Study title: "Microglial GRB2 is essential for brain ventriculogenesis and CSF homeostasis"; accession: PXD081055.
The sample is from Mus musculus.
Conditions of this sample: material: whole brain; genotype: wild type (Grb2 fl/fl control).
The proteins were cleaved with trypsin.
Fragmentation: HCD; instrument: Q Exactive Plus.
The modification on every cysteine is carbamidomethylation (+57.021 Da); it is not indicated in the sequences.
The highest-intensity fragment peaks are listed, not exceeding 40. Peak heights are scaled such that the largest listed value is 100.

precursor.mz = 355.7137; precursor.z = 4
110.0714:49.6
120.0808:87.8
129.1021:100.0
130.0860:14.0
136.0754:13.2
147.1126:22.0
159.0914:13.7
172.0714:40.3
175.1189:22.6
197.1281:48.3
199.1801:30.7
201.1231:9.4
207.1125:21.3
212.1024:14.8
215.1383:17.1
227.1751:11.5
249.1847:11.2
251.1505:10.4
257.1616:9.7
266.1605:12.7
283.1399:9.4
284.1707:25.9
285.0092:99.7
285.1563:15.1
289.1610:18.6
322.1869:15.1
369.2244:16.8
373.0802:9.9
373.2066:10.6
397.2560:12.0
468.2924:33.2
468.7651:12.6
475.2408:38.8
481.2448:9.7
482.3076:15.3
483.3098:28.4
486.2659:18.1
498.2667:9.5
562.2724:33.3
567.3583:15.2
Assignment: ELLKPNASVALHK
ID confidence: confident
Error: +0.8 ppm
Protein match: 26S proteasome regulatory subunit 6B (Psmc4, P54775)
Protein positions: 122-134
Protein's organism: Mus musculus
Neutral mass: 1418.826 Da
Stretches of unproven order: E1-K4, P5-S8
Annotated peaks: 110.0714 is imm H | 129.1021 is y1-H2O | 130.0860 is y1-NH3 | 147.1126 is y1 | 215.1383 is a2 | 266.1605 is y2-H2O | 283.1399 is int(PNA) | 284.1707 is y2 | 322.1869 is int(ALH) | 397.2560 is y3 | 468.2924 is y4 | 468.7651 is y9^2 | 567.3583 is y5